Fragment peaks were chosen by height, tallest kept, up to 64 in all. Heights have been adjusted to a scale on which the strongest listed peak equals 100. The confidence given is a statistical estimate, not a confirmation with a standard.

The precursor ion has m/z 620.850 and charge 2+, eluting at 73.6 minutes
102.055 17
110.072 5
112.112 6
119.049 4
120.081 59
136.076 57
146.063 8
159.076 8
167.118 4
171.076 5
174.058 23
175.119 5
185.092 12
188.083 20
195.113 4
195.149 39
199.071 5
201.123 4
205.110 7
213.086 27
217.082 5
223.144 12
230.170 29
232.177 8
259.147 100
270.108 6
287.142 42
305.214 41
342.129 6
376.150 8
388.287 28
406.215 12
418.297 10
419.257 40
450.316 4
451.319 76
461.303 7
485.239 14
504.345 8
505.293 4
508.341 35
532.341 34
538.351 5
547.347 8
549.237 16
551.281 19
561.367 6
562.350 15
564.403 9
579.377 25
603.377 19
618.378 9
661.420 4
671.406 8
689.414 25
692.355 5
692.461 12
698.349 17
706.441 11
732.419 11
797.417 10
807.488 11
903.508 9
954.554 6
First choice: (+42.01)-MLFDIQK(+304.21)
Estimated probability: 99%
Modifications: acetylation on the N-terminus and a TMTpro tag on K7
Calculated monoisotopic mass: 1239.6858 Da
Explained intensity: 41%
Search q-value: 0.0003
Neutral mass: 1239.685 Da
Residues the ladder does not order: none
Fragment assignments: 451.32 y1 | 579.38 y2 | 692.46 y3 | 807.49 y4 | 954.55 y5 | 174.06 b1 | 287.14 b2 | 549.24 b4 | 561.37 y2-H2O | 562.35 y2-NH3 | 146.06 a1 | 259.15 a2 | 406.22 a3 | 120.08 immonium F | 305.21 intact tag

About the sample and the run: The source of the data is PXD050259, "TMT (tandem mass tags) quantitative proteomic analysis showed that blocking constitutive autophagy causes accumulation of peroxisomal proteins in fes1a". The sample comes from Arabidopsis thaliana. Conditions of this sample: material: seedlings; medium: MS solid medium. The sample was digested using trypsin. The peptide ions were fragmented by HCD; the mass spectrometer was Q Exactive HF.